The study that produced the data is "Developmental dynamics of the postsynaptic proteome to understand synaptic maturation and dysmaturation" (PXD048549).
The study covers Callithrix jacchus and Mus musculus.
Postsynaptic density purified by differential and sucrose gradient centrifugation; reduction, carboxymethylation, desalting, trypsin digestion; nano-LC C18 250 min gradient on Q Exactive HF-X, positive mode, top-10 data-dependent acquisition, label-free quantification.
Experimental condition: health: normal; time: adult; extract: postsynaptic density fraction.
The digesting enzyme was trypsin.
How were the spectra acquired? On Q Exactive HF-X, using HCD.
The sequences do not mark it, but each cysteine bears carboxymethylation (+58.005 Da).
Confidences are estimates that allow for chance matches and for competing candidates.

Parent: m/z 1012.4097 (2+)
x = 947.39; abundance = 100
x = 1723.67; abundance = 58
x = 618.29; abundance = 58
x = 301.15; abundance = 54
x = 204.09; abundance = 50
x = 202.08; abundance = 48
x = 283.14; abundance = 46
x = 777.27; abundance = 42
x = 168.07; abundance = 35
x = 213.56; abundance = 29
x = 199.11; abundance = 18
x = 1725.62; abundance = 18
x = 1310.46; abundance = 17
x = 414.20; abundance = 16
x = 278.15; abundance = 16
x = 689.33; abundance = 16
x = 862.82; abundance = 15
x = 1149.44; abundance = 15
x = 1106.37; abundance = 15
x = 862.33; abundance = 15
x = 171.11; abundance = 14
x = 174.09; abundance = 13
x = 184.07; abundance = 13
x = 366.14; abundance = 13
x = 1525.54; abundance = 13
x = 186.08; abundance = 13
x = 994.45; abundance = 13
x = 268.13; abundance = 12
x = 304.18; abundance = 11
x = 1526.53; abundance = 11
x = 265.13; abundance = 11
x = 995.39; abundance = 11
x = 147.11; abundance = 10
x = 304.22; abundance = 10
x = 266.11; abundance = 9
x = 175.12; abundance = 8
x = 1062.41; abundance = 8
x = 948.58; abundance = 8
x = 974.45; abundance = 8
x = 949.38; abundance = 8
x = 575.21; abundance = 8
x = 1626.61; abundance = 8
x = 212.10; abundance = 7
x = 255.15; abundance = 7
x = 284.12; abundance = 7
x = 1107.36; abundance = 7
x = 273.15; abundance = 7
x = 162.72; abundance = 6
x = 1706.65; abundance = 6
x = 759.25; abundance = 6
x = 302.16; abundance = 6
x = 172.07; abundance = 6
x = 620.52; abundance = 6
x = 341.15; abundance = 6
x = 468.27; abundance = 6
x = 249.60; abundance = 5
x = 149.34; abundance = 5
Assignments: 147.11 is y1, 278.15 is y2, 618.29 is y5, 689.33 is y6, 947.39 is y8, 1062.41 is y9, 1149.44 is y10, 1310.46 is y11, 1525.54 is y13, 1626.61 is y14, 1723.67 is y15, 862.33 is y15^2, 202.08 is b2, 301.15 is b3, 1706.65 is y15-17, 184.07 is b2-18, 283.14 is b3-18, 284.12 is b3-17, 174.09 is a2, 273.15 is a3, 171.11 is int PT-28, 199.11 is int PT, 212.10 is int PN, 341.15 is int PNE, 414.20 is int PTSQ
Peptide matches:
* NSVPTSQCSDPCAPNEMK (99%)
Mods: only the fixed ones | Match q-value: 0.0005 | Order not fixed by the main ion series: N1-S2, S6-Q7, P11-C12, P14-E16